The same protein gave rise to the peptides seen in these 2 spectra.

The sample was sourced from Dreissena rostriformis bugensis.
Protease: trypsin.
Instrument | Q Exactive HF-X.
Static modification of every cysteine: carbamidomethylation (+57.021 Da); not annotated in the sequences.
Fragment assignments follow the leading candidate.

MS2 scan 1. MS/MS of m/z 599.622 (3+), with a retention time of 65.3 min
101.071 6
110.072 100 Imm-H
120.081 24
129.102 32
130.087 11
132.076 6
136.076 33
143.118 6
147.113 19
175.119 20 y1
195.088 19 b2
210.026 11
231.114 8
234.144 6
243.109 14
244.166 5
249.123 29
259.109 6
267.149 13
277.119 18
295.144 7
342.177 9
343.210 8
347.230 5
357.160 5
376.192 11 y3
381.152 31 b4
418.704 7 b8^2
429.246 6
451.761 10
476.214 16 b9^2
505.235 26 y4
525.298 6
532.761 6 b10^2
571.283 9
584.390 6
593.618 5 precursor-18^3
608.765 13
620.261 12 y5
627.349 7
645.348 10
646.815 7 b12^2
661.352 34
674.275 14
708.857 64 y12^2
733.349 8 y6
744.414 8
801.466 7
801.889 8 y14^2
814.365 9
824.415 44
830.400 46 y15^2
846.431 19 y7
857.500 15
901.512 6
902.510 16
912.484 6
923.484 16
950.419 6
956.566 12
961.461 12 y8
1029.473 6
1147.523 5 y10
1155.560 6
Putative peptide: HGADIRADDLLDESNR 99%

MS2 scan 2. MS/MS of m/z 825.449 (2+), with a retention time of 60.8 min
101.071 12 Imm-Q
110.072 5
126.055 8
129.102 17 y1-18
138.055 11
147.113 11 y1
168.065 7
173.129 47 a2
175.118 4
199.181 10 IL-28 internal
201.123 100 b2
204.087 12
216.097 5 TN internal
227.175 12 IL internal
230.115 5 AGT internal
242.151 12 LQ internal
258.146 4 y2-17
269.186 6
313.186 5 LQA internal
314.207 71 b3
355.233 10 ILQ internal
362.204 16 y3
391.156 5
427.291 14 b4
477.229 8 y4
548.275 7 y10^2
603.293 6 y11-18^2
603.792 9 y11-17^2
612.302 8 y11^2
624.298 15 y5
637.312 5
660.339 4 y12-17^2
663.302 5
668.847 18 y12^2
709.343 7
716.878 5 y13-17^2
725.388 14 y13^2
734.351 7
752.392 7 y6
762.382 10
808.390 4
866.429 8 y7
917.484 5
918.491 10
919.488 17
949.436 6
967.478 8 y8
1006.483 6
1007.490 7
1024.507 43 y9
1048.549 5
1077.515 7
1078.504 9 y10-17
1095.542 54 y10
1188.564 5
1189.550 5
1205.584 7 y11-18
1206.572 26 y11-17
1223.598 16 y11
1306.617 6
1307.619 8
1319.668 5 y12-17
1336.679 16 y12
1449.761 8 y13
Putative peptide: TVILQAGTNKFDSQK 99%

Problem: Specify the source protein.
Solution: Uncharacterized protein (DPMN_074712, A0A9D4BEA1, Dreissena polymorpha).

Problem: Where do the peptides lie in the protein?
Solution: HGADIRADDLLDESNR (9-24), TVILQAGTNKFDSQK (25-39).

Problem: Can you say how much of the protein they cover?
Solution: 31 of 403 residues (8%).